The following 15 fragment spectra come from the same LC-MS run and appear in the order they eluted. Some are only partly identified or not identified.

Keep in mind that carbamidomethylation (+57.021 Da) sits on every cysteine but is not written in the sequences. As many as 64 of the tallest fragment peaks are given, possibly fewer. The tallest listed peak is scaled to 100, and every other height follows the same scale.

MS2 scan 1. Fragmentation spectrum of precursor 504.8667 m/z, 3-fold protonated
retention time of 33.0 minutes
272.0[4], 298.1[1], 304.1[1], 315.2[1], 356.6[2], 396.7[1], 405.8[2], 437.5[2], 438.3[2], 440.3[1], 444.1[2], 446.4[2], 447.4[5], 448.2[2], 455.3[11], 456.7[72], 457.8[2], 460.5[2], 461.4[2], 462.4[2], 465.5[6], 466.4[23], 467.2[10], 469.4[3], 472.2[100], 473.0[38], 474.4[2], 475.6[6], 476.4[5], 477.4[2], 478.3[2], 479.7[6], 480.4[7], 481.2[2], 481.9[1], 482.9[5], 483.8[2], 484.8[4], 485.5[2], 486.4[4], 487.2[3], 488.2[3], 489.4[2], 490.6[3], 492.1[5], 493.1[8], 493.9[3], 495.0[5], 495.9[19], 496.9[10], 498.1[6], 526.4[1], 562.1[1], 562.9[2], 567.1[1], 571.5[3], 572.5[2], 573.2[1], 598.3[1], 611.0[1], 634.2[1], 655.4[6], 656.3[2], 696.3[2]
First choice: unknown

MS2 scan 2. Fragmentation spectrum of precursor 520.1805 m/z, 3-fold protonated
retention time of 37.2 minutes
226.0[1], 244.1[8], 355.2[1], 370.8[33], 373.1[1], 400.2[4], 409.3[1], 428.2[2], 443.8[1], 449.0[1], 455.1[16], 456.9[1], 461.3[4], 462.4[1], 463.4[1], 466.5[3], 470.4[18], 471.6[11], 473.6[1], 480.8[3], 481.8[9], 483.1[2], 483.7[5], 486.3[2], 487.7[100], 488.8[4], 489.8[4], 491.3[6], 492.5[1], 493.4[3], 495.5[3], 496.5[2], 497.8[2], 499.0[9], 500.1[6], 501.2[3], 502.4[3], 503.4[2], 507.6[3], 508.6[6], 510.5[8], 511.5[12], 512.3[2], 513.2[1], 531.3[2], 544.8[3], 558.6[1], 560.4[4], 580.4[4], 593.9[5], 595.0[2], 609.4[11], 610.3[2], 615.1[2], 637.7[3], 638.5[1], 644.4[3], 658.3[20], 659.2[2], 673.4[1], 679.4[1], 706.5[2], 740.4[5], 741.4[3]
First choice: M[+15.9949]HDS[+79.9663]HLS[+79.9663]SDEPK
Certainty: 0.75
Lower-ranked matches: M[+15.9949]HDS[+79.9663]HLSS[+79.9663]DEPK - 0.20
What each peak is (top candidate): 244.1 is y2 | 400.2 is b3 | 487.7 is precursor-98^3 | 544.8 is b9-98^2 | 580.4 is y9^2 | 609.4 is b10-98^2 | 644.4 is y6-98 | 658.3 is b10^2

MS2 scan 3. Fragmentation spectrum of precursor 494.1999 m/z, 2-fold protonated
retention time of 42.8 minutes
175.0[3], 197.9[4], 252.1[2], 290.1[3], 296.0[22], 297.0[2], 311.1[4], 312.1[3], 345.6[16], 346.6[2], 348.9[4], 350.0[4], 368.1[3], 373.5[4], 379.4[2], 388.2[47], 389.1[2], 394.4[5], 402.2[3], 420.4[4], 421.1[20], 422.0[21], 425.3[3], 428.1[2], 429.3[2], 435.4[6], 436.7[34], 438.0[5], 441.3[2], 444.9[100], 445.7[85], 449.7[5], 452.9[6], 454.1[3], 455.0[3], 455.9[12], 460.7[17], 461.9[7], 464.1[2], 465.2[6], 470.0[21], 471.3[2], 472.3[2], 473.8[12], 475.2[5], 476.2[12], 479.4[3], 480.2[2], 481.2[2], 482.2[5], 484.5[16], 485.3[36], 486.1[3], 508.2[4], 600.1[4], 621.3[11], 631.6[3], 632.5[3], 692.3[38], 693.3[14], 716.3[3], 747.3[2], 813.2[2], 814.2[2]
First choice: GGT[+79.9663]PSAFDR
Certainty: 0.75
What each peak is: 175.0 is y1 | 197.9 is b3-98 | 290.1 is y2 | 296.0 is b3 | 388.2 is y7-98^2 | 444.9 is precursor-98^2 | 485.3 is precursor-18^2 | 508.2 is y4 | 600.1 is b7-98 | 692.3 is y6 | 693.3 is y6 isotope | 813.2 is b8

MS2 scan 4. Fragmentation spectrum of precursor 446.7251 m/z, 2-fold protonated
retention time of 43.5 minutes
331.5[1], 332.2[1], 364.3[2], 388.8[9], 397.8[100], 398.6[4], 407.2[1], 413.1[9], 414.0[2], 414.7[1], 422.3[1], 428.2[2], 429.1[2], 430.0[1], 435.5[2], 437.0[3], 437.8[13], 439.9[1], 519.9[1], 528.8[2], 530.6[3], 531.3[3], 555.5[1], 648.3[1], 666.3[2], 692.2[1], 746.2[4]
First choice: EATAMLEK
Certainty: 0.70
What each peak is: 388.8 is y3 | 437.8 is precursor-18^2

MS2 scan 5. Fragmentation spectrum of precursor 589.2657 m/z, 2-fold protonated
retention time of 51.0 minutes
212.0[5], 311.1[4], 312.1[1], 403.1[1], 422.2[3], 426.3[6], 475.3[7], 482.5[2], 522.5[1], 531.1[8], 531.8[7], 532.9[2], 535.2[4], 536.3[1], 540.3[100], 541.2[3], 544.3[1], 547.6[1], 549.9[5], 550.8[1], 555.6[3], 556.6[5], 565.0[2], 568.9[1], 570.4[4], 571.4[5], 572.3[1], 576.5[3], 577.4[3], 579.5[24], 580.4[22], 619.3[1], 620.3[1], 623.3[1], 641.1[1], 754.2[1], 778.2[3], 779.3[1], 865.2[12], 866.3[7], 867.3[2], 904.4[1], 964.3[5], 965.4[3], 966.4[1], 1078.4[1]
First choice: LDHELS[+79.9663]LDR
Certainty: 0.35
What each peak is: 426.3 is y7-98^2 | 475.3 is y7^2 | 540.3 is precursor-98^2 | 570.4 is y4 | 966.4 is y8-98

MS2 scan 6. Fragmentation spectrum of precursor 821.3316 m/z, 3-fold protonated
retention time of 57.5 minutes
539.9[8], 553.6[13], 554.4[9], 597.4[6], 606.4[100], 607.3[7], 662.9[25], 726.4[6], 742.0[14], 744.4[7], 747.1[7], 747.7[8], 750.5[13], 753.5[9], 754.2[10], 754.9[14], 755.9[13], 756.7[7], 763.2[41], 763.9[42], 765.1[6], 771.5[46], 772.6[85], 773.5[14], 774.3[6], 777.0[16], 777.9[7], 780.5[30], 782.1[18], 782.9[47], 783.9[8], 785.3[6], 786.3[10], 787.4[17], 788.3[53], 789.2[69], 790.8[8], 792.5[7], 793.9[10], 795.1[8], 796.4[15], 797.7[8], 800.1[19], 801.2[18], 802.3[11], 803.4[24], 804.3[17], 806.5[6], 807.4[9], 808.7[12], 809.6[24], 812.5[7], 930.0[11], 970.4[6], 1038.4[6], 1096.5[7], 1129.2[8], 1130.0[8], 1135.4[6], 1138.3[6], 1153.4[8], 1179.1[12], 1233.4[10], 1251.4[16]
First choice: no reliable match

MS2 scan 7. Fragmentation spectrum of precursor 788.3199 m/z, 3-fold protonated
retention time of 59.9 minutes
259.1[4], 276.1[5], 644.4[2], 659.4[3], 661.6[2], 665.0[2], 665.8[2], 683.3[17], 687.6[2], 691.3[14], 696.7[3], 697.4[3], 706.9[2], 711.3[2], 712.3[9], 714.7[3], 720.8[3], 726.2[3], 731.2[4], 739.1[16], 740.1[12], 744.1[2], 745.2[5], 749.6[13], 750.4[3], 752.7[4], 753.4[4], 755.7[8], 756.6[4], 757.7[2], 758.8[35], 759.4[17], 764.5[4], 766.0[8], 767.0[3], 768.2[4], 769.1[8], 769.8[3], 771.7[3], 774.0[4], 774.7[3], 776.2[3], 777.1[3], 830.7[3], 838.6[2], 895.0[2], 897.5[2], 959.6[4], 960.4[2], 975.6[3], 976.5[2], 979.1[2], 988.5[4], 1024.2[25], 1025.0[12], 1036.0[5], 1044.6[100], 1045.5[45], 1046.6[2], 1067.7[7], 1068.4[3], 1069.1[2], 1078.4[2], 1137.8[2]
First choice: unassigned

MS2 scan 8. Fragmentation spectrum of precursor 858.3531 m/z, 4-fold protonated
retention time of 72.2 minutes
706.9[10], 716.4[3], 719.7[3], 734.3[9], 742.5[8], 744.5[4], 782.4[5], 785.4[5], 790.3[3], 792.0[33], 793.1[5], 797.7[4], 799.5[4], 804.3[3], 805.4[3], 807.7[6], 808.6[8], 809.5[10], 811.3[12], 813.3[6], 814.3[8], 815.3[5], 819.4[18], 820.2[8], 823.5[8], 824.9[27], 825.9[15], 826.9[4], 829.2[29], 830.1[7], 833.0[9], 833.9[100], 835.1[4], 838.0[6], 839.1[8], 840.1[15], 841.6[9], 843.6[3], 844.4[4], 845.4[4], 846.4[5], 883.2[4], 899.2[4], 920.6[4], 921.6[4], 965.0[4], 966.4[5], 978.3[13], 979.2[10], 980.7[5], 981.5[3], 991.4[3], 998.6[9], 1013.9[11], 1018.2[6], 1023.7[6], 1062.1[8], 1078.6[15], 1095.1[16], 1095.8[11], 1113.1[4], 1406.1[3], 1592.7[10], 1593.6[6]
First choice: unassigned

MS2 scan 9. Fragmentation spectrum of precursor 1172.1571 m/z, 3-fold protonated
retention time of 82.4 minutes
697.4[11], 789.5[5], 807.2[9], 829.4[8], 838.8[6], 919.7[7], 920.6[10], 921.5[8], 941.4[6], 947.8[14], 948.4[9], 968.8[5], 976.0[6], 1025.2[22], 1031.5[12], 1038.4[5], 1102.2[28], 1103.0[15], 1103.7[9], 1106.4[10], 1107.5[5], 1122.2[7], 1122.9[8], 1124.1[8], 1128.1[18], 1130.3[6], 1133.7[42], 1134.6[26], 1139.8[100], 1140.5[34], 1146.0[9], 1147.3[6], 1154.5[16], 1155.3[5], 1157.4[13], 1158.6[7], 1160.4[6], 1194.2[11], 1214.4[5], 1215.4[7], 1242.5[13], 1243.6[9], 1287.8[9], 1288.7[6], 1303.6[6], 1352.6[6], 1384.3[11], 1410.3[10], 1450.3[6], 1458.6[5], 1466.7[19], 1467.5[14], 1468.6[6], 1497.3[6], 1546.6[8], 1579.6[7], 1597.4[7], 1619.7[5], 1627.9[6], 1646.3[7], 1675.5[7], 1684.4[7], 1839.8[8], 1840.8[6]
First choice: HSAESSTSEDNS[+79.9663]PEHPYLPLVTDEDSWYNK
Certainty: 0.85
What each peak is: 697.4 is y5 | 789.5 is b15-98^2 | 919.7 is b17-98^2 | 920.6 is y15^2 | 941.4 is y7 | 976.0 is b18-98^2 | 1031.5 is b10 | 1038.4 is y8-18 | 1102.2 is y18^2 | 1139.8 is precursor-98^3 | 1140.5 is y9-17 | 1157.4 is y9 | 1158.6 is y9 isotope | 1214.4 is b12-98 | 1242.5 is y20^2 | 1287.8 is b23^2 | 1458.6 is y24^2 | 1466.7 is y12 | 1467.5 is y12 isotope | 1497.3 is b27-98^2 | 1627.9 is b28^2 | 1675.5 is b15 | 1839.8 is y15 | 1840.8 is y15 isotope

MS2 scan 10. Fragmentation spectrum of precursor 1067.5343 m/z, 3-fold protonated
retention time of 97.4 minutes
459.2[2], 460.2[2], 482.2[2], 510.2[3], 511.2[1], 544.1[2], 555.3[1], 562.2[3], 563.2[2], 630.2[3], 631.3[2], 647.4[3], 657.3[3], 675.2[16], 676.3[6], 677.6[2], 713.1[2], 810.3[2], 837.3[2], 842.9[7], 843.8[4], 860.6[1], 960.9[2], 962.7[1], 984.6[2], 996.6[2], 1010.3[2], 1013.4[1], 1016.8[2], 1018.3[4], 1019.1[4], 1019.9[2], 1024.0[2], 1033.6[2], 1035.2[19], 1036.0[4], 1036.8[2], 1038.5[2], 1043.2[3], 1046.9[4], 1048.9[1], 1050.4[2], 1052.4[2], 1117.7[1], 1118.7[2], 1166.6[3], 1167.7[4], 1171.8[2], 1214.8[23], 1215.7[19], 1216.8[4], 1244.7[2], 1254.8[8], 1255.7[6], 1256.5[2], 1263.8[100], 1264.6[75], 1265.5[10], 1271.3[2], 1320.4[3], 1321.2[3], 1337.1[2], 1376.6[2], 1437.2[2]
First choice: GLDFEIPPPS[+79.9663]PPLNLHELSGPAEGTPLTPK
Certainty: 0.75
Lower-ranked matches: GLDFEIPPPSPPLNLHELS[+79.9663]GPAEGTPLTPK - 0.10
What each peak is (top candidate): 562.2 is b5 | 657.3 is b6-18 | 675.2 is b6 | 676.3 is b6 isotope | 842.9 is y24^3 | 1018.3 is b19-98^2 | 1024.0 is b18^2 | 1046.9 is b20-98^2 | 1214.8 is y24-98^2 or y23^2 | 1263.8 is y24^2 | 1320.4 is y25^2

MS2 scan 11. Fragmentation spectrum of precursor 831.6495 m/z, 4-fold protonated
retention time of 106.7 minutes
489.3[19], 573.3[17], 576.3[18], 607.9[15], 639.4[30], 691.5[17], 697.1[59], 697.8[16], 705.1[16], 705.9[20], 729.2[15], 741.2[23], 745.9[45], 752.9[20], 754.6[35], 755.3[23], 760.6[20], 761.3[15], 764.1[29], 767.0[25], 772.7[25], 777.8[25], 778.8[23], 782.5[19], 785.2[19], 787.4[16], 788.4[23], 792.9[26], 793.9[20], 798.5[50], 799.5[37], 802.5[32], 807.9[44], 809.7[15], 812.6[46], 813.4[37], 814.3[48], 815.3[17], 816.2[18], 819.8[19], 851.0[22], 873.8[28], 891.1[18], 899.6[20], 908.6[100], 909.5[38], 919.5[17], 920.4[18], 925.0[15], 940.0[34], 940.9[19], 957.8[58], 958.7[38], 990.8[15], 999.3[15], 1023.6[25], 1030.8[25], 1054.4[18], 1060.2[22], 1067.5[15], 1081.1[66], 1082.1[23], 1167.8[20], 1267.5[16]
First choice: HLSNVSSTGS[+79.9663]IDMVDSPQLATLADEVSASLAK
Certainty: 0.20
Lower-ranked matches: HLS[+79.9663]NVSSTGSIDMVDSPQLATLADEVSASLAK - 0.20; HLSNVS[+79.9663]STGSIDMVDSPQLATLADEVSASLAK - 0.20; HLSNVSS[+79.9663]TGSIDMVDSPQLATLADEVSASLAK - 0.15
What each peak is (top candidate): 489.3 is y5 | 576.3 is y6 | 787.4 is y8-17 | 812.6 is b15^2 | 851.0 is y17^2 | 908.6 is y18^2 | 919.5 is y9 or b18-98^2 | 957.8 is y19^2 | 1023.6 is y20^2 | 1081.1 is y21^2 | 1167.8 is b22^2

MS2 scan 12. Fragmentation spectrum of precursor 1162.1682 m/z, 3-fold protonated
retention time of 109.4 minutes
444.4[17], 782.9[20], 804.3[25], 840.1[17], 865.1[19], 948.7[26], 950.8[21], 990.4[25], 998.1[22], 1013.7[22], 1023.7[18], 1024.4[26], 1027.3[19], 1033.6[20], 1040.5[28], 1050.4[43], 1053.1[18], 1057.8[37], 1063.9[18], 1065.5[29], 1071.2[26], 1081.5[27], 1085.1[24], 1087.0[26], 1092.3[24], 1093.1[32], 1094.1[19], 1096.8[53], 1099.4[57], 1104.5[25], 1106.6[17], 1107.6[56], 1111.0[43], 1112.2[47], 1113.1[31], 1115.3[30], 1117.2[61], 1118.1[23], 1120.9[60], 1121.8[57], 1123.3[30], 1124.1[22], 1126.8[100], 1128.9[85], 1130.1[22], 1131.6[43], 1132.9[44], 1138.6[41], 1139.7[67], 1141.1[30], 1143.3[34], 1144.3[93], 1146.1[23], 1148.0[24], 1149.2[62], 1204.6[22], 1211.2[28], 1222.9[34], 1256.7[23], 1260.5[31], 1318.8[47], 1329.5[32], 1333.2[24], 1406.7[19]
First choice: no reliable match

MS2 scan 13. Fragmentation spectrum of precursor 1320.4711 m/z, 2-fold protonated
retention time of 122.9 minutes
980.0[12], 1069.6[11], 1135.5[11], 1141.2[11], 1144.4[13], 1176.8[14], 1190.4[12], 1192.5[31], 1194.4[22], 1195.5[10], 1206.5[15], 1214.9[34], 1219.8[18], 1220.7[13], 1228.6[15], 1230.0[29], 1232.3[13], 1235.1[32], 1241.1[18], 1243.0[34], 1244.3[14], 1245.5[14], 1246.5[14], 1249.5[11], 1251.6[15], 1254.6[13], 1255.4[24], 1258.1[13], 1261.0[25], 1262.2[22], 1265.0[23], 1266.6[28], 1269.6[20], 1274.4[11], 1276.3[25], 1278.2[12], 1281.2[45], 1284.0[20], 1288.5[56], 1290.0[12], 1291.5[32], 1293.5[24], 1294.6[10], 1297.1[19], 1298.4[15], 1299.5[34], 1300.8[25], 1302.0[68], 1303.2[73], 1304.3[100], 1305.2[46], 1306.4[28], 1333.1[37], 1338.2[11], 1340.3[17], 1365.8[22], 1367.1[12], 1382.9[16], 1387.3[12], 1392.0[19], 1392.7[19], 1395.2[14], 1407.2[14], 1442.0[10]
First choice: no confident match

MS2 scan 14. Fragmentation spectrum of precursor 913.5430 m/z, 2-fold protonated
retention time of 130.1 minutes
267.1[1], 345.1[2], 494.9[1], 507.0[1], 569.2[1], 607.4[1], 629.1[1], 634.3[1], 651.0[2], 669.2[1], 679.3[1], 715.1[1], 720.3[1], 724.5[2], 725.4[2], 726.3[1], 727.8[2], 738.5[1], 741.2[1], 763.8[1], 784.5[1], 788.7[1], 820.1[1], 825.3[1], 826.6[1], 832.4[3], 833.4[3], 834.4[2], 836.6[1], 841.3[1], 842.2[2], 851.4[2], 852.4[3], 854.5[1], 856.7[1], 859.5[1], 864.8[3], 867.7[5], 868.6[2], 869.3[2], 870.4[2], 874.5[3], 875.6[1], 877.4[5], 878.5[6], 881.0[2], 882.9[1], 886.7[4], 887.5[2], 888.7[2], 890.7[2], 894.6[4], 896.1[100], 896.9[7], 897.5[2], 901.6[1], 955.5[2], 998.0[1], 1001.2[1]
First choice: AVKIISNQTLKPRNDK isolated at M+1
Certainty: 0.35
Lower-ranked matches: ESALLLPSLLLVAAYPR - 0.20
What each peak is (top candidate): 651.0 is y11^2 | 852.4 is y7-18 | 870.4 is y7 | 877.4 is y15^2

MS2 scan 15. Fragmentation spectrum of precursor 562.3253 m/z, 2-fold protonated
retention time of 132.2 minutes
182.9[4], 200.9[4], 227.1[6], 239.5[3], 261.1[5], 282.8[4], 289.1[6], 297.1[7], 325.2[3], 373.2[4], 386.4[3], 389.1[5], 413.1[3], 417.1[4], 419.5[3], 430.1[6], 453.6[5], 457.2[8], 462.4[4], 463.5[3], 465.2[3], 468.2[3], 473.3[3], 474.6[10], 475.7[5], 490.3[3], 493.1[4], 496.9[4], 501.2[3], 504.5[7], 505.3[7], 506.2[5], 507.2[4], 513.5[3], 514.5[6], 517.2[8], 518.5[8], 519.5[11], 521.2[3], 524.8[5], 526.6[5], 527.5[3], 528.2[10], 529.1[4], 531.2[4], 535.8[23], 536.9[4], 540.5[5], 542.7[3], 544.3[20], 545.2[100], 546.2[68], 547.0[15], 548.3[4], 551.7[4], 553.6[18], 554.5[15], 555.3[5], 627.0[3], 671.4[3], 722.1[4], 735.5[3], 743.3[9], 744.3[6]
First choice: none found

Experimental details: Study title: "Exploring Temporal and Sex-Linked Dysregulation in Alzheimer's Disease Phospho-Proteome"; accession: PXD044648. This sample is of Mus musculus origin. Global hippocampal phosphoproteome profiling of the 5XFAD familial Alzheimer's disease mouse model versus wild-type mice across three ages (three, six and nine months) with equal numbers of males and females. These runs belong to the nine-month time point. The sample: material: hippocampus; time: 9 months of age; extract: TiO2-enriched phosphopeptides. Peptides were generated by digestion with trypsin. Fragmentation by CID; spectra measured on LTQ Orbitrap Elite. Fragment m/z values are accurate only to about 0.5.